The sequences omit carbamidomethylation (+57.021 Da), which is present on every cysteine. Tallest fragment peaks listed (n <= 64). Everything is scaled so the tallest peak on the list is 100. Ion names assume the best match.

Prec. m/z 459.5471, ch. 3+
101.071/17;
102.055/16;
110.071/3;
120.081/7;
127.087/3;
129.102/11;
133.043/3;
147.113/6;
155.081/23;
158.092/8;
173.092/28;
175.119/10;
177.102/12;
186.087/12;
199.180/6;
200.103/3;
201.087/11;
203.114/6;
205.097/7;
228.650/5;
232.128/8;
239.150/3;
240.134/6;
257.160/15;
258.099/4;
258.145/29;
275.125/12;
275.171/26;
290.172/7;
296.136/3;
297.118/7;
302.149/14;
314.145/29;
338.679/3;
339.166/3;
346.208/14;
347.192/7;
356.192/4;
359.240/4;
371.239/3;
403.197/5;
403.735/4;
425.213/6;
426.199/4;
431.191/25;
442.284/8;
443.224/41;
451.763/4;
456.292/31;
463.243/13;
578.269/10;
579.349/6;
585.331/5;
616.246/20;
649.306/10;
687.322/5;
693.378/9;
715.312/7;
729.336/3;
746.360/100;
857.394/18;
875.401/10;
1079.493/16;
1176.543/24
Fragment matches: 102.055: immonium E, 120.081: immonium F, 133.043: immonium C(cam), 158.092: y1-NH3, 173.092: a2, 175.119: y1, 201.087: b2, 232.128: y3 2+, 302.149: int(PGF), 431.191: int(EPGF), 463.243: y3, 578.269: y4, 649.306: y5, 729.336: y6-NH3, 746.360: y6, 857.394: y7-H2O, 875.401: y7, 1079.493: y9, 1176.543: y10
Proposed peptide: AEPGFEPADCKR, probability 99%
Modifications: only the fixed ones | Monoisotopic mass: 1375.6190 Da | Bonds covered: 8 of 11 | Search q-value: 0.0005

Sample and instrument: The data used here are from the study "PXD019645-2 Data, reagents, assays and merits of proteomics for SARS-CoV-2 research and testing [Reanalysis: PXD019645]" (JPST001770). The study provides deep-scale proteomes of cell lines used in SARS-CoV-2 research (Calu-3, Caco-2, ACE2-transfected A549 and Vero E6) and follows proteome changes in Vero E6 cells on viral infection. It also builds spectral libraries for DIA and PRM assays of SARS-CoV-2 proteins. Enzyme: trypsin. Instrument for these spectra: Orbitrap Fusion Lumos.